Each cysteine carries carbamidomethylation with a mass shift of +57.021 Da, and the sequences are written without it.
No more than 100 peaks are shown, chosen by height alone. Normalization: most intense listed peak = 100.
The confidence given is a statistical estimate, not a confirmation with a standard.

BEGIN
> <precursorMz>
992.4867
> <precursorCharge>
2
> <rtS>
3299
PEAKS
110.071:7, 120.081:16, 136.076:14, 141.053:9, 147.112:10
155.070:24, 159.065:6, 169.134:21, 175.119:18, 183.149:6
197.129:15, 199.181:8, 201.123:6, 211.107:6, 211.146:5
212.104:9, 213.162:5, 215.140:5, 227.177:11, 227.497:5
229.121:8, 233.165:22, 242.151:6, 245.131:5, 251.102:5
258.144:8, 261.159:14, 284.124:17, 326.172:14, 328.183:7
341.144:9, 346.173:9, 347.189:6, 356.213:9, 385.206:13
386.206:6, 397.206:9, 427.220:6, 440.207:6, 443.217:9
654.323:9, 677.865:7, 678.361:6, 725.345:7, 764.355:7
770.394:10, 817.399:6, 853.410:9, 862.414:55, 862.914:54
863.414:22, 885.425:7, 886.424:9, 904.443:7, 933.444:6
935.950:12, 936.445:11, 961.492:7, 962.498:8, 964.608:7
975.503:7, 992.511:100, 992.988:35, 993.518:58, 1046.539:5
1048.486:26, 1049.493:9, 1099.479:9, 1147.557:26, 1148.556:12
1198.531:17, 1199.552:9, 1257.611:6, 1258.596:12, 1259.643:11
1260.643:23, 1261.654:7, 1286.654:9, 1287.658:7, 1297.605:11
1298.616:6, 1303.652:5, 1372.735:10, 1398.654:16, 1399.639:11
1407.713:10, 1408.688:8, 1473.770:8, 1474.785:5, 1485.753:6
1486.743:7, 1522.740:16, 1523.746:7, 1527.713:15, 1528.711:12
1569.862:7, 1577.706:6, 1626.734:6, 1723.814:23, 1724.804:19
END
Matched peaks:
m/z 147.112: y1
m/z 347.189: y3
m/z 1099.479: y9
m/z 1198.531: y10
m/z 1297.605: y11
m/z 1398.654: y12
m/z 1527.713: y13
m/z 764.355: y13²⁺
m/z 1626.734: y14
m/z 1723.814: y15
m/z 862.414: y15²⁺
m/z 935.950: y16²⁺
m/z 261.159: b2
m/z 258.144: y2-H2O
m/z 853.410: y15-H2O²⁺
m/z 1147.557: b10-H2O
m/z 233.165: a2
m/z 326.172: int PVE
m/z 427.220: int PVET
m/z 120.081: immonium F
m/z 862.914: y15²⁺ M+1
m/z 863.414: y15²⁺ M+2
m/z 936.445: y16²⁺ M+1
m/z 1148.556: b10-H2O M+1
m/z 1298.616: y11 M+1
m/z 1528.711: y13 M+1
m/z 1724.804: y15 M+1
Possible peptides: {"IFPVETVVEEAIQCAEK plus a sodium ion in place of a proton (+21.982 Da), site not determined": "90%"}
Observed mass: 1982.959 Da

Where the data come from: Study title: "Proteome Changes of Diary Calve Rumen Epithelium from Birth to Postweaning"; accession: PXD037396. Sample origin: Bos taurus. Rumen epithelium ground in liquid nitrogen, lysed in urea buffer, reduced, alkylated, acetone precipitated, trypsin digested and C18 desalted. Label-free nanoLC-MS/MS on a C18 column with a Q Exactive HF, data-dependent top-40 HCD. Sample details: strain: Holstein; material: rumen epithelium. Digested with trypsin. Measured on Q Exactive HF (HCD).